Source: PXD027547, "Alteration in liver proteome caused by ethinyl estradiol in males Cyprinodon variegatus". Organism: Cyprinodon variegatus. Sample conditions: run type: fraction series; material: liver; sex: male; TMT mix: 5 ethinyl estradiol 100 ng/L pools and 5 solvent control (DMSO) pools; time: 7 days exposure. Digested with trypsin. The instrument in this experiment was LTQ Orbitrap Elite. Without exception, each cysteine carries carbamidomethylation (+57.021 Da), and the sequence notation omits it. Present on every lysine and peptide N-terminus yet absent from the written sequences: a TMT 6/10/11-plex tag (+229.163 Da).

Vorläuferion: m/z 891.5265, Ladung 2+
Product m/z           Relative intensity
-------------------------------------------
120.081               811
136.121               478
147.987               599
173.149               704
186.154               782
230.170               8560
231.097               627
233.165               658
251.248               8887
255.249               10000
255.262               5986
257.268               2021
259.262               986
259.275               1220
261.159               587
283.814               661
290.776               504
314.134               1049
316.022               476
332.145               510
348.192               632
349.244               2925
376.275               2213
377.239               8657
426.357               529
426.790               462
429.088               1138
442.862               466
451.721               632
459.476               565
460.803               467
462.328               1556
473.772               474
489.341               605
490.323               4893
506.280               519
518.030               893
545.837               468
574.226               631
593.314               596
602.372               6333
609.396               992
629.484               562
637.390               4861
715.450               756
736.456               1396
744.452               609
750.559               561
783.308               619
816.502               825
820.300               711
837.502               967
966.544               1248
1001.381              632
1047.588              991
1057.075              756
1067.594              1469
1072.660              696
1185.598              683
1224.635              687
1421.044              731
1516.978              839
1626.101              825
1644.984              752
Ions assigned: 120.08 -> immonium F; 230.17 -> tag ion; 314.13 -> int TET-18; 332.15 -> int TET; 348.19 -> int FVT; 349.24 -> a1; 376.28 -> y1; 377.24 -> b1; 462.33 -> a2; 490.32 -> b2; 602.37 -> y3; 609.40 -> a3; 637.39 -> b3; 715.45 -> y4; 736.46 -> b4; 816.50 -> y5; 837.50 -> b5; 966.54 -> b6; 1067.59 -> b7
Top hit: FIFVTETLPEK, probability 99%
Modifications: only the fixed ones
Molecular formula: C80[13C]8H138N14[15N]2O22
Precursor error: +0.2 ppm
Backbone bonds with an ion: 9 of 10
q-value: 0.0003
Protein: Liver carboxylesterase 2-like (A0A3Q2CHP4)
Protein's organism: Cyprinodon variegatus
Measured neutral mass: 1781.038 Da
Residues the ladder does not order: P9-E10